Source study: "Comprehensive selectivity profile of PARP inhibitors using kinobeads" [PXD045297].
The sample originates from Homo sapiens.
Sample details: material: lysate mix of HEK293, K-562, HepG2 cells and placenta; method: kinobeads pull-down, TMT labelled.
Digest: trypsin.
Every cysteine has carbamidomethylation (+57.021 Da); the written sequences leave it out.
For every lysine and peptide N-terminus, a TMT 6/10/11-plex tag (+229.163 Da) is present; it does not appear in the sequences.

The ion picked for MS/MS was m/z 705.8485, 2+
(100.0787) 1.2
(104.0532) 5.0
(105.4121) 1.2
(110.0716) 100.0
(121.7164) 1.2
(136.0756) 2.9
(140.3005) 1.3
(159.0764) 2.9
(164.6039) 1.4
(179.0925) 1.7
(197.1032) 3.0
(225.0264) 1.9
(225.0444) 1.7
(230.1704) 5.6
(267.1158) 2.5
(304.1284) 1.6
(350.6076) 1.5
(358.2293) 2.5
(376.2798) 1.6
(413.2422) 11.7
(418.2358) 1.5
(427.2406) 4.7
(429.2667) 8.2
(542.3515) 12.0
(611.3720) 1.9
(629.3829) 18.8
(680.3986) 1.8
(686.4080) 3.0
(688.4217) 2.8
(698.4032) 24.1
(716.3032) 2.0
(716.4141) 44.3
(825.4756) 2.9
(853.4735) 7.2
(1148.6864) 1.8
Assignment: QALSSHMYSAS (firm)
Calculated mass: 1409.6812 Da | Measured neutral mass: 1409.682 Da
Identified fragments: b1 at 358.2293; b2 at 429.2667; b3 at 542.3515; b4 at 629.3829; b5 at 716.4141; b6 at 853.4735; b6(2+) at 427.2406; y2-18 at 159.0764; b4-18 at 611.3720; b5-18 at 698.4032; b6-18(2+) at 418.2358; a5 at 688.4217; a6 at 825.4756; Imm-M at 104.0532; Imm-H at 110.0716; Imm-Y at 136.0756; tag ion at 230.1704